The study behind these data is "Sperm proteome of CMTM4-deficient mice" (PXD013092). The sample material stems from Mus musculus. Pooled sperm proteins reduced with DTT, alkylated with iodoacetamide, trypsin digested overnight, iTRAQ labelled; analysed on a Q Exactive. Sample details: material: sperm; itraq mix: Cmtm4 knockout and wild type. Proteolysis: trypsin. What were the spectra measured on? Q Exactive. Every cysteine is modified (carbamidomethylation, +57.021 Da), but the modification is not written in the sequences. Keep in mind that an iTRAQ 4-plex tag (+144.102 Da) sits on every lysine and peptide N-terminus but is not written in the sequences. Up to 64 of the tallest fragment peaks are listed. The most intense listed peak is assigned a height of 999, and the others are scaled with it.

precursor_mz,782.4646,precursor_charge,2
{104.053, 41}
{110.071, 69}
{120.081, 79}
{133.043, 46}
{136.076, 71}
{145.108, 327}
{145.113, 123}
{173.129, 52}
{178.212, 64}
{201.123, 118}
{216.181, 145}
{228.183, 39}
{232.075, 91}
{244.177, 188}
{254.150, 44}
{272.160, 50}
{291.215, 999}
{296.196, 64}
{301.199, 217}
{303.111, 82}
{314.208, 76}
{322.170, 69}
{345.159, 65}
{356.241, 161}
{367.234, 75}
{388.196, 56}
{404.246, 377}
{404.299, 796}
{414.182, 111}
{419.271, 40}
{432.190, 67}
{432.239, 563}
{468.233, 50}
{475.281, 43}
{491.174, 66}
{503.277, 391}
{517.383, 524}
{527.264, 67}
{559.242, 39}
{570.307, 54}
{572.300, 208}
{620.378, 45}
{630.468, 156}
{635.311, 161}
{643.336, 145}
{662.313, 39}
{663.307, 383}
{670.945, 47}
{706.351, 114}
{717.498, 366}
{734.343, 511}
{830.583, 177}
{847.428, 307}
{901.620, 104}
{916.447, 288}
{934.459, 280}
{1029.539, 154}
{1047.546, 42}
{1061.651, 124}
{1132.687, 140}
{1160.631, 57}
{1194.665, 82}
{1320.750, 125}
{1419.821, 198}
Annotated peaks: {"y1": 291.215, "y2": 404.299, "y3": 517.383, "y4": 630.468, "y5": 717.498, "y6": 830.583, "y7": 901.620, "y8": 1061.651, "y9": 1132.687, "y11": 1320.750, "b1": 244.177, "b2": 301.199, "b3": 432.239, "b4": 503.277, "b5": 663.307, "b6": 734.343, "b7": 847.428, "b8": 934.459, "b9": 1047.546, "b10": 1160.631, "b8-H2O": 916.447, "b9-H2O": 1029.539, "a1": 216.181, "a3": 404.246, "a4": 475.281, "a5": 635.311, "a6": 706.351, "IS-CO internal": 173.129, "IS internal": 201.123, "AC internal": 232.075, "AIS-H2O internal": 254.150, "AIS internal": 272.160, "ISI-H2O internal": 296.196, "ACA internal": 303.111, "ISI internal": 314.208, "CAI internal": 345.159, "CAIS internal": 432.190, "immonium M": 104.053, "immonium C(cam)": 133.043, "cleaved tag": 145.108}
Rank 1: VGMACAISILLK
Reliability: 0.99
PTMs: only the fixed ones; Chemical formula: C64[13C]6H126N16[15N]2O17S2; Theoretical neutral mass: 1562.9132 Da; Error: +0.9 ppm; Matched intensity: 82%; Backbone bonds with an ion: 11 of 11; Source protein: L-lactate dehydrogenase C chain (Ldhc, P00342); Protein's organism: Mus musculus; Cleavage: one end was not made by the enzyme; Order not shown by the fragments: none